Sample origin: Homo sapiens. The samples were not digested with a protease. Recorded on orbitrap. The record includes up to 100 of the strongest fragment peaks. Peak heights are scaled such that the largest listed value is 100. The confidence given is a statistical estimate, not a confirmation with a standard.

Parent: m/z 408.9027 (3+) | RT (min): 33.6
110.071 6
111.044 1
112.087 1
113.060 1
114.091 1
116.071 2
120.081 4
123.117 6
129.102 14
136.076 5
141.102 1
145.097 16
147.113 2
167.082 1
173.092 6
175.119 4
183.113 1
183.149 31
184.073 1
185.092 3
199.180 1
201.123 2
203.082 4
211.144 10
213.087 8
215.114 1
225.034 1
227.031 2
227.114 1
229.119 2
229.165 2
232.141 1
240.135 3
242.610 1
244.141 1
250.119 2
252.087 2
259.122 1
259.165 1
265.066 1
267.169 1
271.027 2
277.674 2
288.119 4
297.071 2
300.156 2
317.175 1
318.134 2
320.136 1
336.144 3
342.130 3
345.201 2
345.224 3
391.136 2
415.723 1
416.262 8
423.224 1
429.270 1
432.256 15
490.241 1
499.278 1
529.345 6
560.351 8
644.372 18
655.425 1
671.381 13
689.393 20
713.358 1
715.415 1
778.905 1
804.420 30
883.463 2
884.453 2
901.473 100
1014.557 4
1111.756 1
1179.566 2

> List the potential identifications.
IPLPDEKSRVA
Est. probability: 99%

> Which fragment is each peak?
| m/z | ion |
|---|---|
| 901.473 | y8 |
| 183.149 | a2 |
| 804.420 | y7 |
| 689.393 | y6 |
| 432.256 | y4 |
| 671.381 | y6-H2O |
| 211.144 | b2 |
| 560.351 | y5 |
| 213.087 | internal PD |
| 1014.557 | y9 |
| 185.092 | internal PD-CO |
| 345.224 | y3 |
| 342.130 | internal PDE |
| 883.463 | y8-H2O |
| 345.201 | y6++ |
| 884.453 | y8-NH3 |
| 244.141 | internal SR |
| 713.358 | internal PDEKSR |
| 423.224 | internal PLPD |
| 112.087 | R-NH3 immonium |

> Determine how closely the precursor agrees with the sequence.
With a calculated m/z of 408.9031, the error comes to -0.9 ppm.

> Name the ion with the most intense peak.
What appears at m/z 901.473 is y8, namely the last 8 residues (PDEKSRVA), charge 1+.